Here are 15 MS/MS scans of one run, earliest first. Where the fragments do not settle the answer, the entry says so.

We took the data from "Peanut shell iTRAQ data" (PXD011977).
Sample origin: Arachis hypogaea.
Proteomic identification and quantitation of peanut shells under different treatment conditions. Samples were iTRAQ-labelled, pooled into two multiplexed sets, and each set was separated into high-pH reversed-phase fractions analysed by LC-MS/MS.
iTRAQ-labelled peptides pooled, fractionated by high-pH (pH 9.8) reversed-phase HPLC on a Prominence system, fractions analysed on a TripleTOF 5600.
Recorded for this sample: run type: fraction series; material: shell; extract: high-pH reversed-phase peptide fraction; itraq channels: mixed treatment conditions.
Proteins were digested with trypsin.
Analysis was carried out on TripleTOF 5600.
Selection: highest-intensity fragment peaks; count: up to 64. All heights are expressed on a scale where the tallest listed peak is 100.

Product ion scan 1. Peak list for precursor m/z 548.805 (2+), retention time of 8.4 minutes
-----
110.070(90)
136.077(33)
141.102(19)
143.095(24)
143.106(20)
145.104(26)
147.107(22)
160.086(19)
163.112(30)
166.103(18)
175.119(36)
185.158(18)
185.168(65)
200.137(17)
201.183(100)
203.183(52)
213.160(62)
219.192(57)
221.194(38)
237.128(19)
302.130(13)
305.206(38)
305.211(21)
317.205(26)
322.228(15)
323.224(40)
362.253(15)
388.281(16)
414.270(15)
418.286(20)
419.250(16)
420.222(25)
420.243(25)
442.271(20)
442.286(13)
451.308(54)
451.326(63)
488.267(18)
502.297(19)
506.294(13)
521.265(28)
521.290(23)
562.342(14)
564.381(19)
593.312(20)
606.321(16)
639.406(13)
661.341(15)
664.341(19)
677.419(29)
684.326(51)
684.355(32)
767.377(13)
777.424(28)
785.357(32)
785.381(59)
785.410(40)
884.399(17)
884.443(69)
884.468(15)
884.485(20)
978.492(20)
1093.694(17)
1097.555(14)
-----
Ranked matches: no peptide assigned

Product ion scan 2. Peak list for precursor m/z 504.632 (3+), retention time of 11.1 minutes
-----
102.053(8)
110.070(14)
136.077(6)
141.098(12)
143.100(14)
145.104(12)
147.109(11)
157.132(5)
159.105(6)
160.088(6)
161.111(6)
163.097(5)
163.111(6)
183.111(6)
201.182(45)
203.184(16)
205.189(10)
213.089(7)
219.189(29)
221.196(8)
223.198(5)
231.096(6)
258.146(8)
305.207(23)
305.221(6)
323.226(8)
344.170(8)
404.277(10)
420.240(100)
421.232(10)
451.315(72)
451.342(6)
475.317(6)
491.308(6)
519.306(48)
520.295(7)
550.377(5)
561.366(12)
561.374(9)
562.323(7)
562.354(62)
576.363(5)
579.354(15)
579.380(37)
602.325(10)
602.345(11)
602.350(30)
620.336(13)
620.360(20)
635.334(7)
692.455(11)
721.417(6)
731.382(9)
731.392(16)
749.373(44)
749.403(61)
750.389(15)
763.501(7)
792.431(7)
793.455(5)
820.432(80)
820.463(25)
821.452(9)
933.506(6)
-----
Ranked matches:
- [iTRAQ8plex]-DVTEAIQK[iTRAQ8plex], high
Intensity explained: 51%
Bonds covered: 7 of 7
Peak annotations:
b1 420.240
b5 820.432
y1 451.315
y2-17 562.354
b4 749.403
b2 519.306
y2 579.380
b3 620.360
b4-18 731.392
y2-18 561.366
y3 692.455
b3-18 602.345
int TE-18 213.089
y4 763.501
b6 933.506
a2 491.308
int TE 231.096

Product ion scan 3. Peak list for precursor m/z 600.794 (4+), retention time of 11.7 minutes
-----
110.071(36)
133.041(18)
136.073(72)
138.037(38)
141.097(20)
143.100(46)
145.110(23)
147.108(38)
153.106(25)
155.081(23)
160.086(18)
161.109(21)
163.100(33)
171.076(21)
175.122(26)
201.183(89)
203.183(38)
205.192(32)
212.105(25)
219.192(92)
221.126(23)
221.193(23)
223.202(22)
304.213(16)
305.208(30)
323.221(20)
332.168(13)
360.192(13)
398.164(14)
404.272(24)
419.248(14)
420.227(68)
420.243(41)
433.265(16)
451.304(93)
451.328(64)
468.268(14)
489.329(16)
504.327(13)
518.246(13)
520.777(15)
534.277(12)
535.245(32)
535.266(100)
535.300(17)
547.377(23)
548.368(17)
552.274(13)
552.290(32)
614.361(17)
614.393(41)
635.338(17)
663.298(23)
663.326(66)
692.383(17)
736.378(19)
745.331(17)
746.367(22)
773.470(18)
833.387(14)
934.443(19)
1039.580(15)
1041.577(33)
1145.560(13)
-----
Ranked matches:
- [iTRAQ8plex]-DDQTSTFTC[Carbamidomethyl]PGGTNYK[iTRAQ8plex], fairly high
Intensity explained: 24%
Bonds covered: 5 of 15
Source protein: Thaumatin-like protein (Ahy_A02g009890, A0A445EIQ1)
Peak annotations:
b2 535.266
immonium Y 136.073
b3 663.326
y2 614.393
b1 420.243
int PGG 212.105
b4-18 746.367
b6-18 934.443
immonium C(cam) 133.041
a3 635.338
y7(2+) 520.777
b5-18 833.387

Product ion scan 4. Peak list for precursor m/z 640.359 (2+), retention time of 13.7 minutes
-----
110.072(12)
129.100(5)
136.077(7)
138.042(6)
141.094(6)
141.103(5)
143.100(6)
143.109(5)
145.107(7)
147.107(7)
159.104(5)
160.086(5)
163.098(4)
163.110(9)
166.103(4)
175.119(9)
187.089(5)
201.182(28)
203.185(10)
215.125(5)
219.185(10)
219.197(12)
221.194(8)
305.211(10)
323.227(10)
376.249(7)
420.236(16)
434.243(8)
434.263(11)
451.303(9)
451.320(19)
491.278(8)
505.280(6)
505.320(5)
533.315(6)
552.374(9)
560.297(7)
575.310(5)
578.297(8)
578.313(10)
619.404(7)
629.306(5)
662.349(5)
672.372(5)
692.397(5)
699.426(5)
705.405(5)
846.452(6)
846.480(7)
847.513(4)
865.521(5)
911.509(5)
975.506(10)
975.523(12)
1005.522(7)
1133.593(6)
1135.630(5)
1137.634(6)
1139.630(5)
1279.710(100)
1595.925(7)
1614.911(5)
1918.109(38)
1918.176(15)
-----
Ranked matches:
- [iTRAQ8plex]-EAISAELSR, low
Peak annotations:
precursor 1279.710
b1 434.263
tag ion 305.211
y1 175.119
y8 846.480
y6 662.349
y5 575.310
b4 705.405

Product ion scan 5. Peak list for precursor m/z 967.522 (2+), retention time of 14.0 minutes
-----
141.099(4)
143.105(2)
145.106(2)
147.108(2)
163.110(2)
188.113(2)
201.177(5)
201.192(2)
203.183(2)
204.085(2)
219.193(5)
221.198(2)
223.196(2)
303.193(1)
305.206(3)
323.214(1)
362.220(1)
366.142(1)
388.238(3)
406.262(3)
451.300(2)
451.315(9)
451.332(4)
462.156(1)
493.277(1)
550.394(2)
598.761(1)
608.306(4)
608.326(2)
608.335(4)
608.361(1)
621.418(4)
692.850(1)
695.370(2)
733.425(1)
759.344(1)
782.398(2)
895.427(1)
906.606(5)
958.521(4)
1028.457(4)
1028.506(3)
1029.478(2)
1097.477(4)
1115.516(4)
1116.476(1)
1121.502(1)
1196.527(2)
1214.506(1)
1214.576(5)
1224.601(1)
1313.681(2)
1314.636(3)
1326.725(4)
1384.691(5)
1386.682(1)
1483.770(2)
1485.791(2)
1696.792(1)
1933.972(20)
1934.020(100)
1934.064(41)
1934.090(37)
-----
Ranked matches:
- [iTRAQ8plex]-TSDSSMDSVVAVK[iTRAQ8plex], fairly high
Intensity explained: 16%
Bonds covered: 8 of 12
Source protein: Uncharacterized protein (Ahy_B02g060558, A0A445AIP1)
Peak annotations:
y1 451.315
y6 906.606
b9 1214.576
b11 1384.691
y3 621.418
b7 1028.457
b8-18 1097.477
y10 1326.725
precursor-18(2+) 958.521
b1 406.262
b9-18 1196.527
b5 782.398
b3 608.326
y2 550.394
b6-18 895.427

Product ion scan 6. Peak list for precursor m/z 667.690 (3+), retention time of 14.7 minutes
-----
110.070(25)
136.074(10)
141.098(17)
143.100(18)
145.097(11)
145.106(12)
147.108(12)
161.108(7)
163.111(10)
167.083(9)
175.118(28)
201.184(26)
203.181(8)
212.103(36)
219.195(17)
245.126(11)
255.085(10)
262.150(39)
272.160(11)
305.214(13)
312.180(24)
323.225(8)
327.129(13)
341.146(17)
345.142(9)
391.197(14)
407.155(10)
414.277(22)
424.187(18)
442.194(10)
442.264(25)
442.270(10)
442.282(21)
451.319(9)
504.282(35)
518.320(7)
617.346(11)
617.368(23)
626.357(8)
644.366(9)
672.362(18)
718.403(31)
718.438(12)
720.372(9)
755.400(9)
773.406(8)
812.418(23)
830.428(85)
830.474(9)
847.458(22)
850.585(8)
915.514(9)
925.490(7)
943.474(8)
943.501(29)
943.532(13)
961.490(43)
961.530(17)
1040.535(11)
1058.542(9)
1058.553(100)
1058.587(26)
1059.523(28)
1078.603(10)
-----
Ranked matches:
- [iTRAQ8plex]-HTETGIPNETILESR, high
Intensity explained: 60%
Bonds covered: 14 of 14
Peak annotations:
y9 1058.553
b5 830.428
y8 961.490
y2 262.150
int PN 212.103
y4 504.282
y6 718.403
b6 943.501
y1 175.118
immonium H 110.070
y5 617.368
b5-18 812.418
y7 847.458
a1 414.277
b3 672.362
int PNE 341.146
y3 391.197
tag ion 305.214
y9-18 1040.535
b2(2+) 272.160
y2-17 245.126
int PNET 442.194
b1 442.270
a6 915.514
b4-18 755.400
a3 644.366
y8-18 943.474
b4 773.406
b6-18 925.490

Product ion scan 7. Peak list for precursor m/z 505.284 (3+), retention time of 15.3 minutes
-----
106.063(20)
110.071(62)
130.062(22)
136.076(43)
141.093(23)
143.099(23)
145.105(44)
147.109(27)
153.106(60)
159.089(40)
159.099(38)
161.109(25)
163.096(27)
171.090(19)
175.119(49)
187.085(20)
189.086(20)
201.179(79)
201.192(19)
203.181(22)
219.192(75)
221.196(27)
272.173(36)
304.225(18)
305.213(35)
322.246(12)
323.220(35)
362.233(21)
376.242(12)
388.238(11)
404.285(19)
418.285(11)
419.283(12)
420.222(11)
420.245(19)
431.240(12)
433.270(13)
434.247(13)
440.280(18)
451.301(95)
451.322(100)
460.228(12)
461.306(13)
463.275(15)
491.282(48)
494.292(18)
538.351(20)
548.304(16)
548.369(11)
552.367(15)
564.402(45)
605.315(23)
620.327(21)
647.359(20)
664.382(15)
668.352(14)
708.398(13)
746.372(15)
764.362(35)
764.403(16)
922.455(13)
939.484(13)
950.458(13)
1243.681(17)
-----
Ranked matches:
- [iTRAQ8plex]-DAESGWLK[iTRAQ8plex], medium
Peak annotations:
y1 451.322
b2 491.282
y2 564.402
immonium W 159.089
b5 764.362
tag ion 305.213
b3 620.327
b1 420.245
a2 463.275
b5-18 746.372
b6 950.458

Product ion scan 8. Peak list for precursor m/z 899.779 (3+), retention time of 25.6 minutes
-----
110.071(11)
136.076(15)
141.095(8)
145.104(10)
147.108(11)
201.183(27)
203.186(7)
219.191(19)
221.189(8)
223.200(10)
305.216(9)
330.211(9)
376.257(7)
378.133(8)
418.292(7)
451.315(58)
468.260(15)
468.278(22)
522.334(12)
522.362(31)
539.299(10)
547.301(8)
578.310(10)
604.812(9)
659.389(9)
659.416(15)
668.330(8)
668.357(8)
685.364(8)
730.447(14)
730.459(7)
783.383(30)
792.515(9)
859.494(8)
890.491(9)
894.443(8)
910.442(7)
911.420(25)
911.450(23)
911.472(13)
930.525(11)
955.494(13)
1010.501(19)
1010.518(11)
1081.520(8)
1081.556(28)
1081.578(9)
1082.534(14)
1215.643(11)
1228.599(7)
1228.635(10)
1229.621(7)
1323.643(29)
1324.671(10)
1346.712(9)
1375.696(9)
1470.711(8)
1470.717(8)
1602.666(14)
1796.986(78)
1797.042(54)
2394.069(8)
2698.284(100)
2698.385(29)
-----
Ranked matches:
- [iTRAQ8plex]-YAEDQVAFFNDYAEAHAK[iTRAQ8plex], high
Intensity explained: 32%
Bonds covered: 16 of 17
Peak annotations:
y1 451.315
y2 522.362
b4 783.383
b7 1081.556
b5 911.450
b1 468.278
y3 659.416
immonium Y 136.076
y4 730.447
y6 930.525
immonium H 110.071
b6 1010.518
y3(2+) 330.211
b9 1375.696
y8(2+) 604.812
tag ion 305.216
b3 668.357
y7(2+) 547.301
y5 859.494
b8 1228.599

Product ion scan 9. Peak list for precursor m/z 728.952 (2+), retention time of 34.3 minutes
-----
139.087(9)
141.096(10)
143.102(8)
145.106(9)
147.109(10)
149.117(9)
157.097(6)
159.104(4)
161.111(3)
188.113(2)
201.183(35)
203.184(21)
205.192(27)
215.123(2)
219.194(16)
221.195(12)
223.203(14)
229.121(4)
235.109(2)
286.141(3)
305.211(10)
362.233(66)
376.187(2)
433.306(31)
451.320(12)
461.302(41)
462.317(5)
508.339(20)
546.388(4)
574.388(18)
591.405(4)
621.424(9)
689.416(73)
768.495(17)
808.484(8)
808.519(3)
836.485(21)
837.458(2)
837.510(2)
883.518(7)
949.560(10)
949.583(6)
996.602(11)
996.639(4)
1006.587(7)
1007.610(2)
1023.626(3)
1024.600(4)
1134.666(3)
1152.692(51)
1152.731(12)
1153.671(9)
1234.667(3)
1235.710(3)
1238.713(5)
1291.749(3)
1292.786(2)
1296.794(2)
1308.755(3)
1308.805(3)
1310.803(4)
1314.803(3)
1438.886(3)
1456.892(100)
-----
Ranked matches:
- [iTRAQ8plex]-GVLDFLGK[iTRAQ8plex], high
Intensity explained: 57%
Bonds covered: 7 of 7
Peak annotations:
precursor 1456.892
b4 689.416
b1 362.233
b2 461.302
a2 433.306
b5 836.485
y2 508.339
b3 574.388
y4 768.495
y1 451.320
y6 996.602
b6 949.560
tag ion 305.211
y3 621.424
a5 808.484
y5 883.518
b7 1006.587
a3 546.388
int LDF 376.187

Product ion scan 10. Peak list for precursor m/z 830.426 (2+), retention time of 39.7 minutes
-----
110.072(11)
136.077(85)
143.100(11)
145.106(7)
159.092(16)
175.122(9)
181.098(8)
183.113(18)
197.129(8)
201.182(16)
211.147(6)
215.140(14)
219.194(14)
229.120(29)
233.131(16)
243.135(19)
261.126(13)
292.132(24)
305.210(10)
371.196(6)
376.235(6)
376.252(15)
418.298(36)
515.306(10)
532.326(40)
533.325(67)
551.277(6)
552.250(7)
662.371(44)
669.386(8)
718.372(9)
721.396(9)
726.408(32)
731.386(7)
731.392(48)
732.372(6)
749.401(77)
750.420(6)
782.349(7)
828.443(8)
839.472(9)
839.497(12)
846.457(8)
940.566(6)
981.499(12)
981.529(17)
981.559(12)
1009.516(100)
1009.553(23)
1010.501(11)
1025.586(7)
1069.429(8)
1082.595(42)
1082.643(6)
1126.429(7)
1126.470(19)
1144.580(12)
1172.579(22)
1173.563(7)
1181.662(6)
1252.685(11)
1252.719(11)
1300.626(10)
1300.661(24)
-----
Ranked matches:
- [iTRAQ8plex]-LDESPYYQLEV, high
Intensity explained: 50%
Bonds covered: 7 of 10
Peak annotations:
b6 1009.516
immonium Y 136.077
b4 749.401
b2 533.325
b3 662.371
b1 418.298
y2-18 229.120
int YQ 292.132
b7 1172.579
int LE 243.135
int PY-28 233.131
int LE-28 215.140
int PY 261.126
a7 1144.580
b5-18 828.443
b5 846.457
b4-18 731.386
int PYYQ 552.250
int QLE 371.196

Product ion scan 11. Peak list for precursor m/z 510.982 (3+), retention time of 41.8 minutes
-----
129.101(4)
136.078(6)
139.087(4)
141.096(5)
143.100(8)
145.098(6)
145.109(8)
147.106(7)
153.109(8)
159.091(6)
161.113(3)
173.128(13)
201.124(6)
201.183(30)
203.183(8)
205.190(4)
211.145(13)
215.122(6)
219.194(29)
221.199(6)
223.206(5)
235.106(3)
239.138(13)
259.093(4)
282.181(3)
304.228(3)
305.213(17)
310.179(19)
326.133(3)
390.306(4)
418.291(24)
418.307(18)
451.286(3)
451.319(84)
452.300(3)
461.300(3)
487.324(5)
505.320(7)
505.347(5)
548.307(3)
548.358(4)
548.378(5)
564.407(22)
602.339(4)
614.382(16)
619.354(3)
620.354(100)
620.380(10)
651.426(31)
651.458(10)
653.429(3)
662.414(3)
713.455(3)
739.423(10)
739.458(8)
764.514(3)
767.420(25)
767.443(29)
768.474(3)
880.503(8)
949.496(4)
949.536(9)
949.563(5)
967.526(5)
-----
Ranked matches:
- [iTRAQ8plex]-ISDFLSLK[iTRAQ8plex], high
Intensity explained: 52%
Bonds covered: 7 of 7
Peak annotations:
b3 620.354
y1 451.319
y3 651.426
b4 767.420
b1 418.291
y2 564.407
tag ion 305.213
int LS-28 173.128
a4 739.423
b6-18 949.536
b5 880.503
b2 505.320
int LS 201.124
b6 967.526
b2-18 487.324
b3-18 602.339
a1 390.306
y4 764.514

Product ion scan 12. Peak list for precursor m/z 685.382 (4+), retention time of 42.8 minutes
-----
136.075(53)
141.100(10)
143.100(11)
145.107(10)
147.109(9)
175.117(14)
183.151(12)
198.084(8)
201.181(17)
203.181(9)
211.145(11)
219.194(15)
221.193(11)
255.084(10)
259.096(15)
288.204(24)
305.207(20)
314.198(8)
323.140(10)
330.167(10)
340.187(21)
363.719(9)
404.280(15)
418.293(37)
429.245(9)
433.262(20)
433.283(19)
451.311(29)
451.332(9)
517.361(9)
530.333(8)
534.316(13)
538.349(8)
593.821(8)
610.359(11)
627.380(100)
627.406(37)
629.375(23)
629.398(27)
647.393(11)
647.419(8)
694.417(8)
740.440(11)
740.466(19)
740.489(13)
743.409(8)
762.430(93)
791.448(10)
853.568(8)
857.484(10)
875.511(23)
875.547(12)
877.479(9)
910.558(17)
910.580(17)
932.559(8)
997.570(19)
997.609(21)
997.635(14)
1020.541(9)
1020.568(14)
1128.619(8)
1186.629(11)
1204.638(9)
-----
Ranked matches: unassigned

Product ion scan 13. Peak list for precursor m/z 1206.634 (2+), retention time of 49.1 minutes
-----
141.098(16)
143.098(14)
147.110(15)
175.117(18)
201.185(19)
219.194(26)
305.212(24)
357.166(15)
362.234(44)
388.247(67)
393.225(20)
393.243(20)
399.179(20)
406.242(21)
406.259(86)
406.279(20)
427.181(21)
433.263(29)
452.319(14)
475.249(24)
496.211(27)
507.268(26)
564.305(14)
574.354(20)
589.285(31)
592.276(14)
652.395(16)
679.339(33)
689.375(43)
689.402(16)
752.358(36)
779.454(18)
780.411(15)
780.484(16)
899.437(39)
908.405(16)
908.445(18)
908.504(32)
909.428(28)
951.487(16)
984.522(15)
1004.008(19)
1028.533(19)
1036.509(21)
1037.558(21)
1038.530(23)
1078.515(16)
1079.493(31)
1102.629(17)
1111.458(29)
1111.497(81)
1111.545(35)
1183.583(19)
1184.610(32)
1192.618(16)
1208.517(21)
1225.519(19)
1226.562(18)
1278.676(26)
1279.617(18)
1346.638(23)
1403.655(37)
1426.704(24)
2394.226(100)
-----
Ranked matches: no reliable match

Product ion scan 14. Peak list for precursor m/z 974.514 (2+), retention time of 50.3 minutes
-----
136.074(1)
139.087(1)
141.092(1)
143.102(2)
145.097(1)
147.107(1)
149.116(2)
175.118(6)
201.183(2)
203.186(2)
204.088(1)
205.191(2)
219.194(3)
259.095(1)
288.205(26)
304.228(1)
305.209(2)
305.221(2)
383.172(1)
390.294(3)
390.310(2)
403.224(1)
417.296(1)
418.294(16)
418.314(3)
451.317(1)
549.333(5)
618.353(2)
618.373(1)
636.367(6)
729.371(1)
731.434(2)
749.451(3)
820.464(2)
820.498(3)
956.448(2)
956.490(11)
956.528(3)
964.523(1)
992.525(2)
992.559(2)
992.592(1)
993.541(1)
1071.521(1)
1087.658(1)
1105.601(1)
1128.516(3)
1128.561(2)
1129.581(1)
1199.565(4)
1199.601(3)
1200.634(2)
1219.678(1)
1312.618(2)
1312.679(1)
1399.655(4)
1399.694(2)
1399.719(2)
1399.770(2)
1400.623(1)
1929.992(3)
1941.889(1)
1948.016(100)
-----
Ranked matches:
- [iTRAQ8plex]-IMSIAGDINYYDIR, high
Intensity explained: 75%
Bonds covered: 12 of 13
Peak annotations:
precursor 1948.016
y2 288.205
b1 418.294
y7 956.490
y1 175.118
b3 636.367
b2 549.333
y10 1199.565
b5 820.498
b4 749.451
y9 1128.516
a1 390.294
b7 992.525
y12 1399.694
tag ion 305.209
b4-18 731.434
b3-18 618.353
y3 403.224
immonium Y 136.074
y5 729.371
b9 1219.678
b8 1105.601
y8 1071.521
y11 1312.679

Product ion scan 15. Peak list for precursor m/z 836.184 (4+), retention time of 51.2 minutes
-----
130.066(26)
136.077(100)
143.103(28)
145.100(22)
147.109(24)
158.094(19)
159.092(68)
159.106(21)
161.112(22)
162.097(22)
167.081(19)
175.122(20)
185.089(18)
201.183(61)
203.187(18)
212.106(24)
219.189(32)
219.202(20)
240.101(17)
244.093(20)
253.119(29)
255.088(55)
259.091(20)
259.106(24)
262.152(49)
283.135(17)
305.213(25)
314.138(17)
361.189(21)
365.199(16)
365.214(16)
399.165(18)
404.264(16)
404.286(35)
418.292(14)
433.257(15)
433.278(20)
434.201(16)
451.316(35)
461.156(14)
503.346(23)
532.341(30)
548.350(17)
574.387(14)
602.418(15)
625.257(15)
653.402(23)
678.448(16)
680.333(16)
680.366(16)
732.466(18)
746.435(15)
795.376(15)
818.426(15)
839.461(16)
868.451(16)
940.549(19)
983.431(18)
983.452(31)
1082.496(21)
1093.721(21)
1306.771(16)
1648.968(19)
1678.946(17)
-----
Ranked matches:
- [iTRAQ8plex]-VVASK[iTRAQ8plex]PDWWPSEWLQDQQQTAYA, fairly high
Intensity explained: 26%
Bonds covered: 7 of 22
Source protein: CAF17 C-terminal domain-containing protein (Ahy_B05g079077, A0A444Z8X5)
Peak annotations:
immonium Y 136.077
immonium W 159.092
b1 404.286
y2 253.119
tag ion 305.213
b7(2+) 653.402
b2 503.346
b5 1093.721
int PDW 399.165
int PSE 314.138
b8(2+) 746.435
b3 574.387